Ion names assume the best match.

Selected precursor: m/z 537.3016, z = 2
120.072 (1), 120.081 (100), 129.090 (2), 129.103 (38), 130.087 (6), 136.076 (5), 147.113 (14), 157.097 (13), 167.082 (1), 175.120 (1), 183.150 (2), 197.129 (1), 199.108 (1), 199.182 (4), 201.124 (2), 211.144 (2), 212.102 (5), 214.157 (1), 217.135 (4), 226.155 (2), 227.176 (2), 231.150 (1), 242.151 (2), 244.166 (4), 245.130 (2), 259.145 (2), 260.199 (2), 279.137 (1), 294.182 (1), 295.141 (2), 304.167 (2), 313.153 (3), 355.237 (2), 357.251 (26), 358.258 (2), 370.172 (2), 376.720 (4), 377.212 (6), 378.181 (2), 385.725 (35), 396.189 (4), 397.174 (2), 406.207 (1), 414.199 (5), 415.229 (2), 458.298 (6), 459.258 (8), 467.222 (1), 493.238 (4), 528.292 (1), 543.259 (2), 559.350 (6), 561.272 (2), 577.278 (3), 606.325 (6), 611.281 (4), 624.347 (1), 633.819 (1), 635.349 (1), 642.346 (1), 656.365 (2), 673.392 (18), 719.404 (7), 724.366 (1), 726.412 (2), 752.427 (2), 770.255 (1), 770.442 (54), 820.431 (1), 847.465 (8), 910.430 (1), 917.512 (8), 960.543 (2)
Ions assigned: immonium F = 120.08 | a2+ = 129.10 | y1-NH3+ = 130.09 | y1+ = 147.11 | b2+ = 157.10 | int(PL-CO) = 183.15 | int(TP) = 199.11 | int(PL) = 211.14 | int(PN) = 212.10 | int(FP-CO) = 217.14 | int(FP) = 245.13 | y2+ = 260.20 | int(PNT-H2O) = 295.14 | b3+ = 304.17 | int(PNT) = 313.15 | y3+ = 357.25 | y7-H2O++ = 376.72 | y7-NH3++ = 377.21 | y7++ = 385.73 | int(PNTT) = 414.20 | y4+ = 458.30 | y8++ = 459.26 | y5+ = 559.35 | y6-NH3+ = 656.37 | y6+ = 673.39 | y7-H2O+ = 752.43 | y7+ = 770.44 | y8+ = 917.51
ID: GVFPNTTPLK (prob. 99%)
Modified residues: none
Chemical formula: C50H80N12O14
Mass error: -2.8 ppm
Intensity explained: 79%
Observed mass: 1072.589 Da
Residues whose order the peaks leave open: G1-V2
Probably mixed in: ILQLISSGSR (2+, m/z 537.32): y1+ = 175.12 | b2+ = 227.18 | b3+ = 355.24 | y4+ = 406.21 | y5+ = 493.24 | y6+ = 606.33 | y7+ = 719.40 | y8+ = 847.47 | y9+ = 960.54

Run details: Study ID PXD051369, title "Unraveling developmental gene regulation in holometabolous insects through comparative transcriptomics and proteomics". Material from Bombyx mori was analysed. Experimental condition: material: whole animal; time: pupa, day 3 post-pupation; stage: pupa. Enzyme: trypsin. Instrument: Orbitrap Exploris 480, HCD.